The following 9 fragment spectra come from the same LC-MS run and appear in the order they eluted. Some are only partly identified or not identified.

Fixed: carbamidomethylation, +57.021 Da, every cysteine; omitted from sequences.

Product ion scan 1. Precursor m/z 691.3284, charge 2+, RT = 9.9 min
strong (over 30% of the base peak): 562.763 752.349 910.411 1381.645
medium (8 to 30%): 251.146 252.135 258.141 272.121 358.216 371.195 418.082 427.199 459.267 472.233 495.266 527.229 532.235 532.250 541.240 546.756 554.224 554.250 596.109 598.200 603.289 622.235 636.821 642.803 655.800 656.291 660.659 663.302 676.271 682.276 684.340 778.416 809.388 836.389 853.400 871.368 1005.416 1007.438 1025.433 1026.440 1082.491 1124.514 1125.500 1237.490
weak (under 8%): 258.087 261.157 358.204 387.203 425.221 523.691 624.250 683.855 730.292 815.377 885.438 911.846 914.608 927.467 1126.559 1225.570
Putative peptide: SAVVDGTPCHPGGK
Reliability: 99%
Ion assignments: b3 258.141, y3 261.157, int. VDG 272.121, y4 358.204, y8++ 427.199, b5 472.233, y5 495.266, y11-NH3++ 554.250, y11++ 562.763, y12-H2O++ 603.289, y7 752.349, y8 853.400, y9 910.411, y10-H2O 1007.438, y10 1025.433, y11 1124.514, parent 1381.645

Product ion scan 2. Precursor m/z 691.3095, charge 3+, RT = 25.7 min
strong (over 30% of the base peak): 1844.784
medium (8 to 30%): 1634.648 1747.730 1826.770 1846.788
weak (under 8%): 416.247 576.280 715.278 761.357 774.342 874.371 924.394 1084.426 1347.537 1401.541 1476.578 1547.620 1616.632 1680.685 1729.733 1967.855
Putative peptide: NIPLSAESCSHDGQCPATK
Reliability: 99%
Ion assignments: y4 416.247, y5 576.280, y7 761.357, y16++ 874.371, y12 1347.537, y13 1476.578, y14 1547.620, y15-H2O 1616.632, y15 1634.648, y16-H2O 1729.733, y16 1747.730, y17-H2O 1826.770, y17 1844.784

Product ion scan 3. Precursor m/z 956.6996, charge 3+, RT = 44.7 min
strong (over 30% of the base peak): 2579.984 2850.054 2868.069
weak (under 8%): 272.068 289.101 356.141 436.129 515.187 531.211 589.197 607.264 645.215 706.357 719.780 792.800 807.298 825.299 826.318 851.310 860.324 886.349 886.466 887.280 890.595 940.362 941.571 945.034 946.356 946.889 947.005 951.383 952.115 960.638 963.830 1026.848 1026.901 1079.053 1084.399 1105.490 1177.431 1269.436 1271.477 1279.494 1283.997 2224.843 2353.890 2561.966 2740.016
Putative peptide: QCPEEGDCQIQEDHCGDMFACGPK
Reliability: 90%
Ion assignments: b2-NH3 272.068, b2 289.101, int. PEE 356.141, b4 515.187, y14++ 826.318, y16++ 946.889, b16-NH3++ 963.830, y17++ 1026.901, y20++ 1177.431, y11 1279.494, y19 2224.843, y20 2353.890, y22-H2O 2561.966, y22 2579.984, y23 2740.016, parent 2868.069

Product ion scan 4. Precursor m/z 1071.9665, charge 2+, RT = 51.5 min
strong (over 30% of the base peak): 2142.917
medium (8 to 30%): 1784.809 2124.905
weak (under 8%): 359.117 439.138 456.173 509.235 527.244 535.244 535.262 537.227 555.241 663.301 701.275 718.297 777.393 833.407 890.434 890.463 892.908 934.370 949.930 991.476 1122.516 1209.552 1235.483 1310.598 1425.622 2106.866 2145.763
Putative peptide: EDNPVYDTSMTGGLQGSESR
Reliability: 99%
Ion assignments: b3 359.117, b4-NH3 439.138, b4 456.173, a5 527.244, y5 535.244, b5-H2O 537.227, b5 555.241, y6 663.301, b6-NH3 701.275, b6 718.297, y8 833.407, y9 890.434, y17++ 892.908, b8 934.370, y18++ 949.930, y10 991.476, y11 1122.516, y12 1209.552, b11-H2O 1235.483, y13 1310.598, y14 1425.622, y17 1784.809, parent 2142.917

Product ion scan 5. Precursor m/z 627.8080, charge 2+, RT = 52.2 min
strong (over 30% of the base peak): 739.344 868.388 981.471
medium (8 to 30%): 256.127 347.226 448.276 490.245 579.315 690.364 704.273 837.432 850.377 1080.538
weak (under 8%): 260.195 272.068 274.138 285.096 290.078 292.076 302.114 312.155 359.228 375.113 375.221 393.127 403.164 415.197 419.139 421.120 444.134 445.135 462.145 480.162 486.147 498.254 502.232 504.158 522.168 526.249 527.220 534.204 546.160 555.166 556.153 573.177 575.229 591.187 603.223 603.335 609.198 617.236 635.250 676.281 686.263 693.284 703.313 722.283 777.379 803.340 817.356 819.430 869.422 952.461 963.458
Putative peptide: SSVIECMTSIK
Reliability: 99%
Ion assignments: b3-H2O 256.127, y2 260.195, int. EC-H2O 272.068, b3 274.138, int. EC 290.078, int. CM 292.076, y3 347.226, int. CMT-H2O 375.113, int. CMT 393.127, int. IEC 403.164, int. ECM 421.120, y4 448.276, b5-H2O 498.254, int. VIEC 502.232, int. ECMT 522.168, int. IECM 534.204, y5 579.315, y6 739.344, y7-H2O 850.377, y7 868.388, y8-H2O 963.458, y8 981.471, y9 1080.538

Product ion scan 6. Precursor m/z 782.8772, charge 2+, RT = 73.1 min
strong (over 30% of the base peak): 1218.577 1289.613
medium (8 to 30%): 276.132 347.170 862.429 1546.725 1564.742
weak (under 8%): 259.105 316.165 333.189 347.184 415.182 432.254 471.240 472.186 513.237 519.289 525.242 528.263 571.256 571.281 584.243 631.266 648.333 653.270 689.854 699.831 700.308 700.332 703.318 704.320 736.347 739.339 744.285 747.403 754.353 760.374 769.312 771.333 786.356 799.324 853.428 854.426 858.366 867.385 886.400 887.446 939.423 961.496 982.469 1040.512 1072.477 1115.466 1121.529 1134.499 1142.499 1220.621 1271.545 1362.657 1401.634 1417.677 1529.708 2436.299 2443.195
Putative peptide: FQAPCVDVESVWK
Reliability: 99%
Ion assignments: b2-NH3 259.105, b2 276.132, y2-NH3 316.165, y2 333.189, b3 347.170, y3 432.254, int. PCVD 472.186, y4 519.289, int. PCVDV 571.256, y5 648.333, y12-H2O++ 700.332, b6 703.318, y6 747.403, y7 862.429, y8 961.496, b10-H2O 1115.466, y9 1121.529, y10 1218.577, y11 1289.613, y12 1417.677, parent 1564.742

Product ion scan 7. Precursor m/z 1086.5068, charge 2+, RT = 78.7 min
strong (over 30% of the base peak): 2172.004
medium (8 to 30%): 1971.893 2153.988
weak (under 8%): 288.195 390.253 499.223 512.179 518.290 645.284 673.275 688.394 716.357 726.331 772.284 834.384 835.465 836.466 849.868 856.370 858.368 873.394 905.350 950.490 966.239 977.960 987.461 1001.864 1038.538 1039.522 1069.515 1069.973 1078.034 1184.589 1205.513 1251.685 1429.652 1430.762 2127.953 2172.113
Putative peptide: TVNSNEVEDFSDFGIETIR
Reliability: 90%
Ion assignments: y4 518.290, b6 645.284, y6 688.394, b7-H2O 726.331, y7 835.465, b8-NH3 856.370, b8 873.394, y8 950.490, y10 1184.589, y17 1971.893, parent 2172.004

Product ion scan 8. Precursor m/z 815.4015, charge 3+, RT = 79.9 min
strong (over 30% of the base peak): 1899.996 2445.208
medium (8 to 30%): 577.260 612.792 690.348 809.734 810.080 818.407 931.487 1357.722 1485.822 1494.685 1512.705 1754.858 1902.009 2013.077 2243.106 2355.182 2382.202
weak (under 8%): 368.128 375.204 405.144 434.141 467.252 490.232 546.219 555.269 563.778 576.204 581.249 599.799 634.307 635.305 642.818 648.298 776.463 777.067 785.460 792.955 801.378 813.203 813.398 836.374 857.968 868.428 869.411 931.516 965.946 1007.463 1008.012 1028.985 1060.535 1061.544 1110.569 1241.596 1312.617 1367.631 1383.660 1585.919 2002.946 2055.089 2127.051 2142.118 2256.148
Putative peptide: GGSNNYLHIGIDAAELQISDPMK selected as M+1
Reliability: 90%
Ion assignments: y3 375.204, y4 490.232, b11-NH3++ 555.269, b11++ 563.778, b6-NH3 576.204, y5 577.260, b12-NH3++ 612.792, b13-NH3++ 648.298, y6 690.348, y7-NH3 801.378, b16++ 813.398, y7 818.407, b17-H2O++ 868.428, y8 931.487, y9 1060.535, y9 isotope 1061.544, b12 1241.596, b13 1312.617, b14 1383.660, b15-H2O 1494.685, b15 1512.705

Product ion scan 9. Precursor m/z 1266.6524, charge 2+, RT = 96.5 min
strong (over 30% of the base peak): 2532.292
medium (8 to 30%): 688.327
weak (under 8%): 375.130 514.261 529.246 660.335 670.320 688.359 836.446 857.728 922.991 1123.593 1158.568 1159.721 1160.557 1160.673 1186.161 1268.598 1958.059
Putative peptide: MGVEGTIPCLVTDPLINVALYEK
Reliability: 60%
Ion assignments: a7 660.335, b7-H2O 670.320, b7 688.327, y7 836.446, y16++ 922.991, y17 1958.059

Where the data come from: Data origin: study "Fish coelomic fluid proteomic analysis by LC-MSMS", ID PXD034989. Digestion: trypsin. Instrument = timsTOF Pro.